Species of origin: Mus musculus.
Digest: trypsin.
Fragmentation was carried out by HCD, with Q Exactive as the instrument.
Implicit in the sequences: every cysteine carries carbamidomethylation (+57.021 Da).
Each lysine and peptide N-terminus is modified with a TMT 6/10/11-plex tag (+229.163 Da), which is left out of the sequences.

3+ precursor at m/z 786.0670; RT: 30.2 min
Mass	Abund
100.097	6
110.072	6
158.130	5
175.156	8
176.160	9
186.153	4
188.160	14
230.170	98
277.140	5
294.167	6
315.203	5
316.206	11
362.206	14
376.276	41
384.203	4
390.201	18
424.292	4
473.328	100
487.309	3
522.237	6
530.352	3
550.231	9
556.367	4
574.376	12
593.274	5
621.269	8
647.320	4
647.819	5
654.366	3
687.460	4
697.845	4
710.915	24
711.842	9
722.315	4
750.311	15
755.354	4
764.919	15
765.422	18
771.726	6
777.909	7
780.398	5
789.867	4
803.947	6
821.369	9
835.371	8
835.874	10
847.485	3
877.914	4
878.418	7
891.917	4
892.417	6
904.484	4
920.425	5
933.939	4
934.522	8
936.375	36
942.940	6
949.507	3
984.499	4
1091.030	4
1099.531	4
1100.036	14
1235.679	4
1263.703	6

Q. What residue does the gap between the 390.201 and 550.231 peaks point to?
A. Peak-to-peak difference 160.030; matches cysteine (C) with carbamidomethylation, residue mass 160.031.

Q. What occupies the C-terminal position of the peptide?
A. K = lysine.

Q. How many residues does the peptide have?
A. It contains 14 residues.

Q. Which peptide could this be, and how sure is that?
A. CCAEADKESCLTPK
Probability: 0.99

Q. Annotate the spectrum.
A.
473.33 y2
230.17 cleaved tag
376.28 y1
936.38 b6
710.92 y8^2
390.20 b1
750.31 b4
362.21 a1
574.38 y3
835.87 b10^2+i
711.84 b8^2
550.23 b2
835.37 b10^2
621.27 b3
934.52 y6
522.24 a2
803.95 y10^2
892.42 b11^2+i
593.27 a3
647.82 b7^2+i
780.40 precursor-NH3^3
722.32 a4
891.92 b11^2
647.32 b7^2
687.46 y4
755.35 b9^2
556.37 y3-H2O
487.31 int KE
847.49 y5

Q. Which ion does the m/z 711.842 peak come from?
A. The ion b8^2 gives the peak at m/z 711.842; it corresponds to the first 8 residues (CCAEADKE), charge 2+.

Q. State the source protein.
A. Albumin (Alb, P07724), residues 192 to 205.